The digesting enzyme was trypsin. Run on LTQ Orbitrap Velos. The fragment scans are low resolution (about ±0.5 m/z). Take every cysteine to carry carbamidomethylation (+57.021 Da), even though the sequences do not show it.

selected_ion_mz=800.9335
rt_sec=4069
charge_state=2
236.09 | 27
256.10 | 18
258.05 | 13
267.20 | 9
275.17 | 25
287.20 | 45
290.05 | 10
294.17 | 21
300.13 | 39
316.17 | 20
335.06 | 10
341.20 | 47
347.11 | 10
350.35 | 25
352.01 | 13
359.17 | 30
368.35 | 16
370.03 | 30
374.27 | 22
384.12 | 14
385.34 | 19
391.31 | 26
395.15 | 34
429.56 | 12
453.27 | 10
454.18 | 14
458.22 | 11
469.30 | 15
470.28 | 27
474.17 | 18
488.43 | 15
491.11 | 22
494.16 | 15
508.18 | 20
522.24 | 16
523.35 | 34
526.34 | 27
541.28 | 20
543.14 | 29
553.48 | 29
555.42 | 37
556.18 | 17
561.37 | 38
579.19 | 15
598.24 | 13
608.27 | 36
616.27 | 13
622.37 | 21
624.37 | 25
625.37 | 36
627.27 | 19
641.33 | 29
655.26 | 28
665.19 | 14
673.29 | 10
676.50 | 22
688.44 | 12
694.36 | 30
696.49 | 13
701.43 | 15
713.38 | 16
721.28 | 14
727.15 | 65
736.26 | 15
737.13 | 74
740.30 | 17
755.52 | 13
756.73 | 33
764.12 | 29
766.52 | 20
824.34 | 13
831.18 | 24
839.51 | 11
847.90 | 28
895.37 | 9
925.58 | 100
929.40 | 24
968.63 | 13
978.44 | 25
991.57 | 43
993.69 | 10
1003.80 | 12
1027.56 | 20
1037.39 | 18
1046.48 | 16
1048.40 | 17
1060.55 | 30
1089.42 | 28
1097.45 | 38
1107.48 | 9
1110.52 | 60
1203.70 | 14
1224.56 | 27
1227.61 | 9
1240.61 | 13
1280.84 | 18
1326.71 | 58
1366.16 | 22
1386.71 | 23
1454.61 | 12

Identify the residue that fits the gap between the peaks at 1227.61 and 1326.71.
Delta = 99.10; match: valine (V) (residue mass 99.07).

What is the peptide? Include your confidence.
LTSGSETSTLHIVQK - strong, 95%

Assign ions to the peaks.
275.17 [y(2)], 374.27 [y(3)], 624.37 [y(5)], 925.58 [y(8)], 1386.71 [y(13)], 694.36 [y(13)++], 359.17 [b(4)], 676.50 [b(7)], 1227.61 [b(12)], 1326.71 [b(13)], 1454.61 [b(14)], 469.30 [y(4)-H2O], 470.28 [y(4)-NH3], 341.20 [b(4)-H2O]

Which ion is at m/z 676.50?
That's b(7) at m/z 676.50, in other words the first 7 residues (LTSGSET), charge 1+.